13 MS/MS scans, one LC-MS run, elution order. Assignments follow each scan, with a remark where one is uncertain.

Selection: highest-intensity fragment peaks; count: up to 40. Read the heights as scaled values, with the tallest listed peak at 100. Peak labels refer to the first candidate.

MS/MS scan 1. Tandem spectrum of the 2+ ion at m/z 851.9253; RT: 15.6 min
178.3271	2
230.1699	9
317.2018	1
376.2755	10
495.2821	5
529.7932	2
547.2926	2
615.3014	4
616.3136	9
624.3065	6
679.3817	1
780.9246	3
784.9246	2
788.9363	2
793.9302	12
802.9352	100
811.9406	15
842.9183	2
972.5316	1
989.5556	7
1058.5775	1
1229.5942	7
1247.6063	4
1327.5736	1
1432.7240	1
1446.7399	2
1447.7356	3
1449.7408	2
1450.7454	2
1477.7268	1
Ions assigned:
- 376.2755: y1
- 679.3817: y4
- 989.5556: y7
- 495.2821: y7²⁺
- 317.2018: b1
- 547.2926: b3
- 1327.5736: b10
- 972.5316: y7-NH3
- 1058.5775: y8-H3PO4
- 529.7932: y8-H3PO4²⁺
- 616.3136: b4-H3PO4
- 1229.5942: b10-H3PO4
- 615.3014: b10-H3PO4²⁺
- 802.9352: parent-H3PO4²⁺
- 842.9183: parent-H2O²⁺
- 230.1699: intact tag
Proposed sequence: [TMT6plex]-STES[Phospho]PGRTSDK[TMT6plex] - 99%
Calculated mass: 1701.8340 Da

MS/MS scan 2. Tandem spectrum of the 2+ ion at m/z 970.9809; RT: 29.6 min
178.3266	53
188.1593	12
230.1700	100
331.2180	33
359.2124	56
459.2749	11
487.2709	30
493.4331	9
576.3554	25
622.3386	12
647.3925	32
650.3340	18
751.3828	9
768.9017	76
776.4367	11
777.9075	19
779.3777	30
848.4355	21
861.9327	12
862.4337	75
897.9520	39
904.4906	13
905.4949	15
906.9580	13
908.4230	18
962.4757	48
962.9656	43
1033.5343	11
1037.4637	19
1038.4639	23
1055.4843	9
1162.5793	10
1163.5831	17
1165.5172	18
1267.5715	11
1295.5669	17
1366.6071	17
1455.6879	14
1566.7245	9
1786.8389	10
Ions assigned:
- 576.3554: y3
- 647.3925: y4
- 776.4367: y5
- 904.4906: y6
- 1033.5343: y7
- 1162.5793: y8
- 359.2124: b1
- 487.2709: b2
- 650.3340: b3
- 779.3777: b4
- 908.4230: b5
- 1037.4637: b6
- 1165.5172: b7
- 861.9327: b10²⁺
- 331.2180: a1
- 459.2749: a2
- 622.3386: a3
- 751.3828: a4
- 230.1700: intact tag
- 905.4949: y6 iso1
- 1038.4639: b6 iso1
Proposed sequence: [TMT6plex]-EQYEEEQEAK[TMT6plex]AE - 99%
Calculated mass: 1939.9417 Da

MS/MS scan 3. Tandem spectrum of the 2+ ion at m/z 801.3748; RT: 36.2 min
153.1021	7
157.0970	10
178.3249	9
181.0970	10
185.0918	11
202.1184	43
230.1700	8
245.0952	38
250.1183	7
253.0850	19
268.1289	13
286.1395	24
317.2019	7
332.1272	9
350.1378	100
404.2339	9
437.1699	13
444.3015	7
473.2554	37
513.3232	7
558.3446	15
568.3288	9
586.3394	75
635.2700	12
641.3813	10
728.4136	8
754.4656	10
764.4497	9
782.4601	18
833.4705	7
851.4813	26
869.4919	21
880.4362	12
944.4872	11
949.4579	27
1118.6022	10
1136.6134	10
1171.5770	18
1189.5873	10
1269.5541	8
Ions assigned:
- 253.0850: y2
- 350.1378: y3
- 437.1699: y4
- 635.2700: y6
- 317.2019: b1
- 404.2339: b2
- 880.4362: b6
- 286.1395: y3-CH4SO
- 332.1272: y3-H2O
- 473.2554: b3-H3PO4
- 586.3394: b4-H3PO4
- 782.4601: b6-H3PO4
- 869.4919: b7-H3PO4
- 949.4579: b7-H2O
- 157.0970: SP-CO internal
- 185.0918: SP internal
- 245.0952: PM[Oxidation] internal
- 230.1700: intact tag
Proposed sequence: [TMT6plex]-SSS[Phospho]LPVSPTSPM[Oxidation]S - 95%
Calculated mass: 1600.7258 Da

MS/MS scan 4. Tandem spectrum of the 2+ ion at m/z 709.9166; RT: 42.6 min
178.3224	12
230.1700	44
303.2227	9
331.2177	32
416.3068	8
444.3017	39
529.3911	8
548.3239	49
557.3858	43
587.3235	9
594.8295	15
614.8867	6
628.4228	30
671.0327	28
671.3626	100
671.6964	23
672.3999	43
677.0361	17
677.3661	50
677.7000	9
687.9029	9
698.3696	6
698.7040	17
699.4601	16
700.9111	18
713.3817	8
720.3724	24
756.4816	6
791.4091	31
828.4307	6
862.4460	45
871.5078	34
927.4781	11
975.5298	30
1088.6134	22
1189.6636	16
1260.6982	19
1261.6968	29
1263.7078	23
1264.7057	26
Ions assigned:
- 548.3239: y3
- 720.3724: y5
- 791.4091: y6
- 862.4460: y7
- 975.5298: y8
- 1088.6134: y9
- 331.2177: b1
- 444.3017: b2
- 557.3858: b3
- 628.4228: b4
- 699.4601: b5
- 756.4816: b6
- 871.5078: b7
- 614.8867: b8²⁺
- 672.3999: b9²⁺
- 303.2227: a1
- 416.3068: a2
- 529.3911: a3
- 700.9111: parent-H2O²⁺
- 230.1700: intact tag
Proposed sequence: [TMT6plex]-TLLAAGDK[TMT6plex]DG - 99%
Calculated mass: 1417.8182 Da

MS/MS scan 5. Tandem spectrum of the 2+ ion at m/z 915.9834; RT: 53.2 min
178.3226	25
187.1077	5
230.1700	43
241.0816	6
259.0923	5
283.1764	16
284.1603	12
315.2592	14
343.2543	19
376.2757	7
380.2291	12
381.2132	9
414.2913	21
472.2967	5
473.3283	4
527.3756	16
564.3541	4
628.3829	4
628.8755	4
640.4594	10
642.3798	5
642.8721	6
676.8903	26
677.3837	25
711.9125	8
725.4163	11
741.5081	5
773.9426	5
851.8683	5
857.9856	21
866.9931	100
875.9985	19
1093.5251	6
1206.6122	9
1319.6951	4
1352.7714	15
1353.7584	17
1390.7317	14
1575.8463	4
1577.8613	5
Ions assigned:
- 187.1077: y2
- 284.1603: y3
- 381.2132: y4
- 343.2543: b1
- 414.2913: b2
- 527.3756: b3
- 640.4594: b4
- 741.5081: b5
- 642.3798: b9²⁺
- 1093.5251: y10-H3PO4
- 1206.6122: y11-H3PO4
- 1319.6951: y12-H3PO4
- 1390.7317: y13-H3PO4
- 1352.7714: b10-H3PO4
- 676.8903: b10-H3PO4²⁺
- 725.4163: b11-H3PO4²⁺
- 773.9426: b12-H3PO4²⁺
- 315.2592: a1
- 866.9931: parent-H3PO4²⁺
- 241.0816: EE-H2O internal
- 259.0923: EE internal
- 230.1700: intact tag
Proposed sequence: [TMT6plex]-IAIITQREES[Phospho]PPPA - 99%
Calculated mass: 1829.9491 Da

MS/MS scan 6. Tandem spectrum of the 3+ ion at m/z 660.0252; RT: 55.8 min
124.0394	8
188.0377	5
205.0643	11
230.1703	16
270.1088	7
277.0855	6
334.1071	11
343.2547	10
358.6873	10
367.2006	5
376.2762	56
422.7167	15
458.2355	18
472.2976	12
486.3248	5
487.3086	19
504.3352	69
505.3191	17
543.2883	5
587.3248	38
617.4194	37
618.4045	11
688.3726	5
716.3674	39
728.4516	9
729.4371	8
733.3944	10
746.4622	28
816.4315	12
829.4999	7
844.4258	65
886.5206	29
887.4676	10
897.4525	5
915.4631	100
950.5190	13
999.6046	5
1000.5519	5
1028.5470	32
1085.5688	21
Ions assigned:
- 376.2762: y1
- 504.3352: y2
- 617.4194: y3
- 746.4622: y4
- 950.5190: y6
- 343.2547: b1
- 472.2976: b2
- 587.3248: b3
- 716.3674: b4
- 844.4258: b5
- 915.4631: b6
- 1028.5470: b7
- 1085.5688: b8
- 486.3248: y2-H2O
- 487.3086: y2-NH3
- 728.4516: y4-H2O
- 729.4371: y4-NH3
- 829.4999: y5-CH4SO
- 886.5206: y6-CH4SO
- 999.6046: y7-CH4SO
- 897.4525: b6-H2O
- 688.3726: a4
- 816.4315: a5
- 887.4676: a6
- 1000.5519: a7
- 205.0643: GM[Oxidation] internal
- 277.0855: M[Oxidation]Q[Deamidated] internal
- 334.1071: GM[Oxidation]Q[Deamidated] internal
- 230.1703: intact tag
Proposed sequence: [TMT6plex]-IEDEQALGM[Oxidation]Q[Deamidated]LQK[TMT6plex] - 90%; [TMT6plex]-IEDEQALGM[Oxidation]QLQ[Deamidated]K[TMT6plex] - 5%
Positional isomers that this scan does not fully resolve.
Calculated mass: 1977.0494 Da

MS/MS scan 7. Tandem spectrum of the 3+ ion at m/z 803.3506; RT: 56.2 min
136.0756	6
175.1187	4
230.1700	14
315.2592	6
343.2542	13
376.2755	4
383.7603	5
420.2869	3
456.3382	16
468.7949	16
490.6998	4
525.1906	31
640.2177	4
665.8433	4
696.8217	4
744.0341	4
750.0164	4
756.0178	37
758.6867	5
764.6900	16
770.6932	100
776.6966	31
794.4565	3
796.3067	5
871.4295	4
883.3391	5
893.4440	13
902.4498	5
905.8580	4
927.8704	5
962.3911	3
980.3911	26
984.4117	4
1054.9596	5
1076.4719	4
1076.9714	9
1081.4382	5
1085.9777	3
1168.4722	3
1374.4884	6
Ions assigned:
- 175.1187: y1
- 525.1906: y5
- 640.2177: y6
- 796.3067: y8
- 883.3391: y9
- 980.3911: y10
- 490.6998: y10²⁺
- 1081.4382: y11
- 1168.4722: y12
- 1374.4884: y14
- 343.2542: b1
- 456.3382: b2
- 383.7603: b5²⁺
- 927.8704: y19-H3PO4²⁺
- 984.4117: y20-H3PO4²⁺
- 468.7949: b7-H3PO4²⁺
- 665.8433: b11-H3PO4²⁺
- 893.4440: b16-H3PO4²⁺
- 315.2592: a1
- 770.6932: parent-H3PO4³⁺
- 230.1700: intact tag
Proposed sequence: [TMT6plex]-IIPGRTS[Phospho]GC[Methylthio]STPSGVDC[Methylthio]GSGR - 80%; [TMT6plex]-IIPGRT[Phospho]SGC[Methylthio]STPSGVDC[Methylthio]GSGR - 15%
Positional isomers that this scan does not fully resolve.

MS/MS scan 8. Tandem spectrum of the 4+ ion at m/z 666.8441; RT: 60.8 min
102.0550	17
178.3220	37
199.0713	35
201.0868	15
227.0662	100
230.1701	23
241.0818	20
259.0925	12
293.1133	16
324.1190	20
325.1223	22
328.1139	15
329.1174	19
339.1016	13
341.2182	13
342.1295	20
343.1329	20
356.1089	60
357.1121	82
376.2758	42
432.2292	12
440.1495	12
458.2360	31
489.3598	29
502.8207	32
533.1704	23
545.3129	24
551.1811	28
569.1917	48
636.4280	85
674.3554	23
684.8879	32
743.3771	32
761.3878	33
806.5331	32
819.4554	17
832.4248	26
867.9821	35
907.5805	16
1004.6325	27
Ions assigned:
- 458.2360: y4
- 684.8879: y10²⁺
- 432.2292: b2
- 545.3129: b3
- 674.3554: b4
- 761.3878: b5
- 832.4248: b6
- 819.4554: y13-H3PO4²⁺
- 867.9821: y14-H3PO4²⁺
- 743.3771: b5-H2O
- 102.0550: imm E
- 230.1701: intact tag
Proposed sequence: [TMT6plex]-DSLESAPSLS[Phospho]PVK[TMT6plex]ELN[Deamidated]APDR - 75%; none of these - 25%

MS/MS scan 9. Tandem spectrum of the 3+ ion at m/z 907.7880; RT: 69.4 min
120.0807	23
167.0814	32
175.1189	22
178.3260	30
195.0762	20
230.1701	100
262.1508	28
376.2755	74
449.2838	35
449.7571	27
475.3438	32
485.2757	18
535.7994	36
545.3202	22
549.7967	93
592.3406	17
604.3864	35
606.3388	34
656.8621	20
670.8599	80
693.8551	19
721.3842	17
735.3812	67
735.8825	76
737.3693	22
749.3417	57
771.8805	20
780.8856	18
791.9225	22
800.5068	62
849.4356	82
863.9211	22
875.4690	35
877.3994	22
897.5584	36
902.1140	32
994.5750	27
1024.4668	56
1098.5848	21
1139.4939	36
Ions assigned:
- 376.2755: y1
- 475.3438: y2
- 604.3864: y3
- 800.5068: y5
- 897.5584: y6
- 449.2838: y6²⁺
- 545.3202: b5²⁺
- 693.8551: y11-H3PO4²⁺
- 120.0807: imm F
- 230.1701: intact tag
Proposed sequence: [TMT6plex]-EK[TMT6plex]FPEFC[Methylthio]SS[Phospho]PSPPVEVK[TMT6plex] via the M+1 peak - 35%; [TMT6plex]-EK[TMT6plex]FPEFC[Methylthio]SSPS[Phospho]PPVEVK[TMT6plex] via the M+1 peak - 35%; [TMT6plex]-EK[TMT6plex]FPEFC[Methylthio]S[Phospho]SPSPPVEVK[TMT6plex] via the M+1 peak - 15%
Positional isomers that this scan does not fully resolve.

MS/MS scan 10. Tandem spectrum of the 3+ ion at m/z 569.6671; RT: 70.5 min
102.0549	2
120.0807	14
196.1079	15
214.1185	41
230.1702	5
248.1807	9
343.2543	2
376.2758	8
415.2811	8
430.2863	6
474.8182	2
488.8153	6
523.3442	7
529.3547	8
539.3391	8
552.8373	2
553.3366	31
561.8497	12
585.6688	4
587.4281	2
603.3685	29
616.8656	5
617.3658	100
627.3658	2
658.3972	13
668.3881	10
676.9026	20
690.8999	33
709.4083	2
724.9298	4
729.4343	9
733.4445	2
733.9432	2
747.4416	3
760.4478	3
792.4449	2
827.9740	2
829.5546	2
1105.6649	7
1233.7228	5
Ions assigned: no ion series assigned
Proposed sequence: no peptide assigned

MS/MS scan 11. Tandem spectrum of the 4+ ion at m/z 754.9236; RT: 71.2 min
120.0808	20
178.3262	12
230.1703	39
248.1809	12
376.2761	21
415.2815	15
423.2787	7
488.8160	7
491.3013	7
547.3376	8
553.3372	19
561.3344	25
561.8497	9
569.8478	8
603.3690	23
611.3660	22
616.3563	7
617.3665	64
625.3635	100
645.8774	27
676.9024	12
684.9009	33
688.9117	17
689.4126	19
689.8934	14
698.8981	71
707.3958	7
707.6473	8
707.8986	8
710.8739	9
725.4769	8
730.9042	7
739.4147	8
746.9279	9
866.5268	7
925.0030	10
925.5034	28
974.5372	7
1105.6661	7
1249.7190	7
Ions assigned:
- 376.2761: y1
- 688.9117: y8²⁺
- 925.0030: y12²⁺
- 974.5372: y13²⁺
- 423.2787: y3-NH3²⁺
- 230.1703: intact tag
- 689.4126: y8²⁺ iso1
Proposed sequence: [TMT6plex]-IK[Succinyl]LEQQVDDLEGSLEQEK[TMT6plex]K[TMT6plex] - 35%; none of these - 65%

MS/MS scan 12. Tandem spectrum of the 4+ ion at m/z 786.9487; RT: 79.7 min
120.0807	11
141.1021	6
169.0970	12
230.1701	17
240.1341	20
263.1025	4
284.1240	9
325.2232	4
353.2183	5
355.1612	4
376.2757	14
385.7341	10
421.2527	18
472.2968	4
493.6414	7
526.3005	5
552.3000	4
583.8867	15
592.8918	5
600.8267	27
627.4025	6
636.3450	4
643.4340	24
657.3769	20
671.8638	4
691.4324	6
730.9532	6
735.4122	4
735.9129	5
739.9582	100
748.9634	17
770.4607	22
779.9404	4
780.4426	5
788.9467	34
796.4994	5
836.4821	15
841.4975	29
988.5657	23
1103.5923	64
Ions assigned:
- 376.2757: y1
- 643.4340: y4
- 592.8918: y7²⁺
- 788.9467: y11²⁺
- 526.3005: y11³⁺
- 472.2968: b2
- 657.3769: b4
- 770.4607: b5
- 841.4975: b6
- 988.5657: b7
- 1103.5923: b8
- 583.8867: y7-H2O²⁺
- 627.4025: y8-H3PO4²⁺
- 691.4324: y10-H3PO4²⁺
- 739.9582: y11-H3PO4²⁺
- 779.9404: y11-H2O²⁺
- 796.4994: y12-H3PO4²⁺
- 836.4821: y12-H2O²⁺
- 141.1021: PA-CO internal
- 169.0970: PA internal
- 240.1341: PAA internal
- 263.1025: FD internal
- 284.1240: DPA internal
- 353.2183: PAAL internal
- 355.1612: DPAA internal
- 120.0807: imm F
- 230.1701: intact tag
- 780.4426: y11-H2O²⁺ iso1
Proposed sequence: [TMT6plex]-LQ[Deamidated]ANLAFDPAALLPGAS[Phospho]PK[TMT6plex]SPGLK[TMT6plex] - 70%; [TMT6plex]-LQAN[Deamidated]LAFDPAALLPGAS[Phospho]PK[TMT6plex]SPGLK[TMT6plex] - 15%

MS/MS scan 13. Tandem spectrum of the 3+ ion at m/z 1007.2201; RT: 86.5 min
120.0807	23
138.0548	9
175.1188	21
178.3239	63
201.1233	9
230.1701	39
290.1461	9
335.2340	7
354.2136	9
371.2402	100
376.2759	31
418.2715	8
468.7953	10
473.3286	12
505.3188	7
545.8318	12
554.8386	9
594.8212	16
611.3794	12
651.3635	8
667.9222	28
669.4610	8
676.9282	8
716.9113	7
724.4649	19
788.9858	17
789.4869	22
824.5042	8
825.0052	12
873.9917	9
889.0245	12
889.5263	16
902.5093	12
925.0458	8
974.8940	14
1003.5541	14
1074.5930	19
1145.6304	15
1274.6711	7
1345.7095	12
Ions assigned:
- 175.1188: y1
- 371.2402: y3
- 902.5093: y8
- 1003.5541: y9
- 1074.5930: y10
- 1145.6304: y11
- 1274.6711: y12
- 1345.7095: y13
- 669.4610: b4
- 335.2340: b4²⁺
- 716.9113: b11²⁺
- 354.2136: y3-NH3
- 418.2715: b6-H3PO4²⁺
- 468.7953: b7-H3PO4²⁺
- 554.8386: b9-H3PO4²⁺
- 594.8212: b9-H2O²⁺
- 611.3794: b10-H3PO4²⁺
- 651.3635: b10-H2O²⁺
- 667.9222: b11-H3PO4²⁺
- 724.4649: b12-H3PO4²⁺
- 788.9858: b13-H3PO4²⁺
- 824.5042: b14-H3PO4²⁺
- 889.0245: b15-H3PO4²⁺
- 120.0807: imm F
- 230.1701: intact tag
- 789.4869: b13-H3PO4²⁺ iso1
- 825.0052: b14-H3PO4²⁺ iso1
- 889.5263: b15-H3PO4²⁺ iso1
Proposed sequence: [TMT6plex]-GLLRPS[Phospho]TATLLLEAQ[Deamidated]AATGFLVDPVR - 90%
Calculated mass: 3018.6358 Da

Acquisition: Species: Mus musculus. The proteins underwent trypsin digestion. Instrument for these spectra: Orbitrap Fusion Lumos.